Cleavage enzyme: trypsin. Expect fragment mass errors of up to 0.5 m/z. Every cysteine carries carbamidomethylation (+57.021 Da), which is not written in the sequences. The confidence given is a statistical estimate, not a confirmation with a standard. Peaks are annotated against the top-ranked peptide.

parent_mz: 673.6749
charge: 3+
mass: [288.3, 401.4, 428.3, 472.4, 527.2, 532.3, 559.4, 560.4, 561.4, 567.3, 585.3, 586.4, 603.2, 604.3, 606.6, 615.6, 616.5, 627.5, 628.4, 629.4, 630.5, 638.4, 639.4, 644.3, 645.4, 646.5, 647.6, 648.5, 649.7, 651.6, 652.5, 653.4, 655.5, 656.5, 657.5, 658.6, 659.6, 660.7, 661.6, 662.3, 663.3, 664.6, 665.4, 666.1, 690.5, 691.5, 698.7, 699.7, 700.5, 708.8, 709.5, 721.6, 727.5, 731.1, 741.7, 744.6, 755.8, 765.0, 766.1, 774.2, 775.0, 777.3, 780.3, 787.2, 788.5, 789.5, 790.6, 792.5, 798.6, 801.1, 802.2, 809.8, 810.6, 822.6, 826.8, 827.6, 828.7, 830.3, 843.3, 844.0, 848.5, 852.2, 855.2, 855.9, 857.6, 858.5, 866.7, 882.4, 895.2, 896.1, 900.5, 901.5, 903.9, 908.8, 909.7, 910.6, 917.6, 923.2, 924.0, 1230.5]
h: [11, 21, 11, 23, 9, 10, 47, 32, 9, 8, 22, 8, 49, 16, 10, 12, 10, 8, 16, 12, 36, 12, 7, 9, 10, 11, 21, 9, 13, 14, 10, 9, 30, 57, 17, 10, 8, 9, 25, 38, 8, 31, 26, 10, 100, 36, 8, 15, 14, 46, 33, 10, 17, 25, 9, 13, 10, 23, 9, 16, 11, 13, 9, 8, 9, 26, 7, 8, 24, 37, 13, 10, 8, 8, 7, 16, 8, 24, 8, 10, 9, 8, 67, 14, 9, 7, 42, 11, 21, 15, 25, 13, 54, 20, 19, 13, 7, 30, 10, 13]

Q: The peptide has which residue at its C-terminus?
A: Arginine, i.e. R.

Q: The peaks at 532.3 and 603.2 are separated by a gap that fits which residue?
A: Between the peaks lies a gap of 70.9, matching alanine (A), for which the residue mass is 71.0.

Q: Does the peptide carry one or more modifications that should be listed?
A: None to report.

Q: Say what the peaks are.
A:
- y2, 288.3
- y3, 401.4
- y4, 472.4
- b5, 532.3
- y5, 559.4
- b6-H2O, 585.3
- b6-H2O M+1, 586.4
- b6, 603.2
- b6 M+1, 604.3
- b13-H2O²⁺, 656.5
- y12²⁺, 660.7
- y6, 690.5
- y6 M+1, 691.5
- y13²⁺, 708.8
- b14²⁺, 731.1
- y14²⁺, 744.6
- y7, 789.5
- y7 M+1, 790.6
- b16-H2O²⁺, 801.1
- b17-H2O²⁺ or y16-H2O²⁺, 857.6
- y16²⁺ or b17²⁺, 866.7
- b9, 900.5
- b9 M+1, 901.5
- y8, 917.6
- b18²⁺, 923.2
- b12, 1230.5

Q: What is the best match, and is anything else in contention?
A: VTSEDAPSISDQVMSALLR [0.99]

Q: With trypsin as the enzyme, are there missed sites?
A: None present.

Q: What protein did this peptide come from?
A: Importin subunit beta-1 (CGI_10019491, K1R2V1), residues 693 to 711 (not unique: other genes encoding it, 7).

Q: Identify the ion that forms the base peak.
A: The peak at m/z 690.5 is assigned to y6, which represents the last 6 residues (MSALLR), charge 1+.

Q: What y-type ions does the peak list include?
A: y2, y3, y4, y5, y6, y7, y8, y12, y13 and y14.